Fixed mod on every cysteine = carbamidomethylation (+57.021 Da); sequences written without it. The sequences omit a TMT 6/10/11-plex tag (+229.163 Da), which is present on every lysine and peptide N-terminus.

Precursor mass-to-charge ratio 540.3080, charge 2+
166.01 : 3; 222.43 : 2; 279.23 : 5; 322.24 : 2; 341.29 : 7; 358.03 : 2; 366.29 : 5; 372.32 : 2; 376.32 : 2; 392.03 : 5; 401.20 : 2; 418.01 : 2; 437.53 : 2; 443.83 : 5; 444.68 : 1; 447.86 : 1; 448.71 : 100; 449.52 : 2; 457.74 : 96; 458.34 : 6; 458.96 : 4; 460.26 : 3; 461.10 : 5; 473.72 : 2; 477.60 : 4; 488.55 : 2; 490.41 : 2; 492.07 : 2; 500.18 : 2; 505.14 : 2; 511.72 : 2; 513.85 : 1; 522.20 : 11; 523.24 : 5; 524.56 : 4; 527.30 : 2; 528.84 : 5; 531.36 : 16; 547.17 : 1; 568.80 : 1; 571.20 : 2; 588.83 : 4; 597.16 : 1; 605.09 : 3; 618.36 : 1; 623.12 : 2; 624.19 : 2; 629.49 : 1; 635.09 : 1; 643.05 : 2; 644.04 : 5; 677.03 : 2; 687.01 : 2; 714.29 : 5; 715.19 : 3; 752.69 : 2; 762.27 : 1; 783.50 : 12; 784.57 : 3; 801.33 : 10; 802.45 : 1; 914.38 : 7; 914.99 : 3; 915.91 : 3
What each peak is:
y1 +F	166.01
y2 +L	279.23
y3 +S	366.29
b4	714.29
b5 +S	801.33
b6 +L	914.38
b5-H2O	783.50
precursor-H2O²⁺	531.36
b4 isotope	715.19
b5-H2O isotope	784.57
b5 isotope	802.45
Proposed peptide: QVWASLF (0.99)
Modified residues: only the fixed ones; Share of listed intensity explained: 17%; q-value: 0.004; Source protein: Phosphoenolpyruvate synthase (PAPYR_7372, A0ABQ8UFK7); Organism: Paratrimastix pyriformis; Precursor neutral mass: 1078.601 Da; Cleavage: one end was not made by the enzyme; Residues whose order the peaks leave open: Q1-A4

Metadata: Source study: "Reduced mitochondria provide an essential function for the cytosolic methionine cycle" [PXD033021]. Species: Paratrimastix pyriformis. Conditions of this sample: material: cells; tmt channels: differential centrifugation subcellular fractions (LOPIT). The digestion used trypsin. Peptides were fragmented with CID and the spectra were recorded on Orbitrap Fusion. Fragments were measured at unit resolution, so match them within 0.5 m/z.